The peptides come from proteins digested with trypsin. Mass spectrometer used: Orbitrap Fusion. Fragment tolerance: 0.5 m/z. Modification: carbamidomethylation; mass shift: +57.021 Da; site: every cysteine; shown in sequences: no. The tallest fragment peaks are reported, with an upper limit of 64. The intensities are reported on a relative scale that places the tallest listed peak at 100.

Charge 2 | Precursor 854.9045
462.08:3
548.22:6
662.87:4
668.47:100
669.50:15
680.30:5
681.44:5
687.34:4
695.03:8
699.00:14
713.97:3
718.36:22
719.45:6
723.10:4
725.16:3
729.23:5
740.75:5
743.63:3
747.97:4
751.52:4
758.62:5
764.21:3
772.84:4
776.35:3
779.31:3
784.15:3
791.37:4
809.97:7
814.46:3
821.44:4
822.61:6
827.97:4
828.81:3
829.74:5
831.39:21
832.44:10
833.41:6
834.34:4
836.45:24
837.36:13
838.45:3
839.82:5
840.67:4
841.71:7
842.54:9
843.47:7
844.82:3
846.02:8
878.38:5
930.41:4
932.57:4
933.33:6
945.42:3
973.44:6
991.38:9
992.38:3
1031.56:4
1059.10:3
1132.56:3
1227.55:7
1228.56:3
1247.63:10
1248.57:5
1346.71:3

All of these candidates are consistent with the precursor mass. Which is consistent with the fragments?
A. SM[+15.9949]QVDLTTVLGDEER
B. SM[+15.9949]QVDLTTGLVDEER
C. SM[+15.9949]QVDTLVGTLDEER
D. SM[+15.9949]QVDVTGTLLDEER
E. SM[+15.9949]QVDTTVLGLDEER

E - SM[+15.9949]QVDTTVLGLDEER. Matched b and y fragment ions: 8 for A, 6 for B, 7 for C, 7 for D and 12 for E.

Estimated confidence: 99%
Ions assigned:
- 548.22: y4
- 718.36: y6
- 719.45: y6+i
- 779.31: b7
- 814.46: y7-NH3
- 831.39: y7
- 832.44: y7+i
- 878.38: b8
- 930.41: y8
- 973.44: b9-H2O
- 991.38: b9
- 992.38: b9+i
- 1132.56: y10
- 1247.63: y11
- 1346.71: y12